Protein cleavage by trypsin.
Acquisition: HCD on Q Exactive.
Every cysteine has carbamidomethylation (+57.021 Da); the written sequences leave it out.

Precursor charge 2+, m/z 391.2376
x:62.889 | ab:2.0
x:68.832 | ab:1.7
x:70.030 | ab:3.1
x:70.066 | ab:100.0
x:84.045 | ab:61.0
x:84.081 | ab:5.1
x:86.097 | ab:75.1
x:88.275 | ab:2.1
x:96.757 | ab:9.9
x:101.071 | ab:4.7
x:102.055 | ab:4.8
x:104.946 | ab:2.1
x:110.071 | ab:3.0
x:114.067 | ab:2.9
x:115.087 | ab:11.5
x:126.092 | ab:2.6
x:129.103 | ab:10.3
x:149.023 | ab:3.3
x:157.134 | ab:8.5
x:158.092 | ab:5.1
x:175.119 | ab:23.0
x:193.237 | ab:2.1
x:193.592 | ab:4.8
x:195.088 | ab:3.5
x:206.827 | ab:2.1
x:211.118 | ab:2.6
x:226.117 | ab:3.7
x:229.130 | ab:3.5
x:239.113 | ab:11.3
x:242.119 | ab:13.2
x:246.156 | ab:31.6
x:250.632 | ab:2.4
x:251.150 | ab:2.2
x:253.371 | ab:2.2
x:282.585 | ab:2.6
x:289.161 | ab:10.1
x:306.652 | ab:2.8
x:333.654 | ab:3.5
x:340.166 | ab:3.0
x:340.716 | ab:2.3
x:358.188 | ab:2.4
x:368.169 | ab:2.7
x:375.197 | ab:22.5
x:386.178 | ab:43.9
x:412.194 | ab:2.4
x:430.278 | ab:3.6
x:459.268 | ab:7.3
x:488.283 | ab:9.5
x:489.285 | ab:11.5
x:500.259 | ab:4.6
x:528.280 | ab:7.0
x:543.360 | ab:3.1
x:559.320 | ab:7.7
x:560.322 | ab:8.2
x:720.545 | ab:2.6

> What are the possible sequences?
THILAAR
Confidence: almost certain, 99%
Other contenders: none found

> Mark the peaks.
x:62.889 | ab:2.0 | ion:n/a
x:68.832 | ab:1.7 | ion:n/a
x:70.030 | ab:3.1 | ion:n/a
x:70.066 | ab:100.0 | ion:n/a
x:84.045 | ab:61.0 | ion:n/a
x:84.081 | ab:5.1 | ion:n/a
x:86.097 | ab:75.1 | ion:immonium L/I
x:88.275 | ab:2.1 | ion:n/a
x:96.757 | ab:9.9 | ion:n/a
x:101.071 | ab:4.7 | ion:n/a
x:102.055 | ab:4.8 | ion:n/a
x:104.946 | ab:2.1 | ion:n/a
x:110.071 | ab:3.0 | ion:immonium H
x:114.067 | ab:2.9 | ion:n/a
x:115.087 | ab:11.5 | ion:n/a
x:126.092 | ab:2.6 | ion:n/a
x:129.103 | ab:10.3 | ion:n/a
x:149.023 | ab:3.3 | ion:n/a
x:157.134 | ab:8.5 | ion:n/a
x:158.092 | ab:5.1 | ion:y(1)-NH3
x:175.119 | ab:23.0 | ion:y(1)
x:193.237 | ab:2.1 | ion:n/a
x:193.592 | ab:4.8 | ion:n/a
x:195.088 | ab:3.5 | ion:n/a
x:206.827 | ab:2.1 | ion:n/a
x:211.118 | ab:2.6 | ion:a(2)
x:226.117 | ab:3.7 | ion:n/a
x:229.130 | ab:3.5 | ion:y(2)-NH3
x:239.113 | ab:11.3 | ion:b(2)
x:242.119 | ab:13.2 | ion:n/a
x:246.156 | ab:31.6 | ion:y(2)
x:250.632 | ab:2.4 | ion:n/a
x:251.150 | ab:2.2 | ion:n/a
x:253.371 | ab:2.2 | ion:n/a
x:282.585 | ab:2.6 | ion:n/a
x:289.161 | ab:10.1 | ion:n/a
x:306.652 | ab:2.8 | ion:n/a
x:333.654 | ab:3.5 | ion:n/a
x:340.166 | ab:3.0 | ion:n/a
x:340.716 | ab:2.3 | ion:y(6)(2+)
x:358.188 | ab:2.4 | ion:n/a
x:368.169 | ab:2.7 | ion:n/a
x:375.197 | ab:22.5 | ion:n/a
x:386.178 | ab:43.9 | ion:n/a
x:412.194 | ab:2.4 | ion:n/a
x:430.278 | ab:3.6 | ion:y(4)
x:459.268 | ab:7.3 | ion:n/a
x:488.283 | ab:9.5 | ion:n/a
x:489.285 | ab:11.5 | ion:n/a
x:500.259 | ab:4.6 | ion:n/a
x:528.280 | ab:7.0 | ion:n/a
x:543.360 | ab:3.1 | ion:y(5)
x:559.320 | ab:7.7 | ion:n/a
x:560.322 | ab:8.2 | ion:n/a
x:720.545 | ab:2.6 | ion:n/a
Likely interfering peptide: GRGDPQALEAR, 3+, precursor 390.54. Ions: y(3) 375.197, b(4) 386.178, y(4) 488.283, y(5) 559.320